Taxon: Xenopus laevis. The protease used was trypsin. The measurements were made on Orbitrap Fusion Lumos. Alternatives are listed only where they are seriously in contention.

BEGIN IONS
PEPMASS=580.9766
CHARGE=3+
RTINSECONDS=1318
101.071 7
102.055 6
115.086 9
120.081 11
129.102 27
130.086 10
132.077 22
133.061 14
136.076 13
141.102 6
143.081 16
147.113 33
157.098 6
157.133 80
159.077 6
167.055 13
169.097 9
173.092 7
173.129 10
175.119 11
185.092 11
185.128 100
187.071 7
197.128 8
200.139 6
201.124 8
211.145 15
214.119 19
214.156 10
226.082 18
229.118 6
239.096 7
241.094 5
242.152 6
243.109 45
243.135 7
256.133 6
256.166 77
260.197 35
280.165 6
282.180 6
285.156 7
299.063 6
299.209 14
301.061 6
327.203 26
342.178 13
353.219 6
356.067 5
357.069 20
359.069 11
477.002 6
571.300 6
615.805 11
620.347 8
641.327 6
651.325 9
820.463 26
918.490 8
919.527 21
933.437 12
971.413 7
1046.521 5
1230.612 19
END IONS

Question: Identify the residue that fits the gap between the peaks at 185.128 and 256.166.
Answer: Difference 71.038, in line with alanine (A) (residue mass 71.037).

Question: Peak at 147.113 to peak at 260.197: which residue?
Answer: Gap 113.084: leucine or isoleucine (L/I), residue mass 113.084.

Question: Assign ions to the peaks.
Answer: 185.13 is b2; 157.13 is a2; 256.17 is b3; 260.20 is y2; 147.11 is y1; 129.10 is y1-H2O; 327.20 is b4; 214.12 is internal AAA; 1230.61 is y10; 143.08 is internal AA; 299.21 is a4; 136.08 is imm Y; 933.44 is y7; 615.81 is y10 2+; 185.09 is internal PS; 130.09 is y1-NH3; 173.13 is internal SI-CO; 169.10 is internal AP; 115.09 is internal AA-CO; 651.33 is y11 2+; 201.12 is internal SI; 229.12 is internal DI; 102.06 is imm E; 141.10 is internal AP-CO; 282.18 is internal LAP; 353.22 is internal ALAP; 157.10 is internal PS-CO; 641.33 is y5; 1046.52 is y8

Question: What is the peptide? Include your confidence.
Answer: LAAALAPSIYEHEDIK, 0.99

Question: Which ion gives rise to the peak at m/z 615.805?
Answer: The peak at m/z 615.805 is y10 2+: the last 10 residues (PSIYEHEDIK), charge 2+.

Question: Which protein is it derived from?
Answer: DNA replication licensing factor mcm4-A (mcm4-a, Q5XK83), residues 457 to 472 (other genes whose proteins hold it: 2).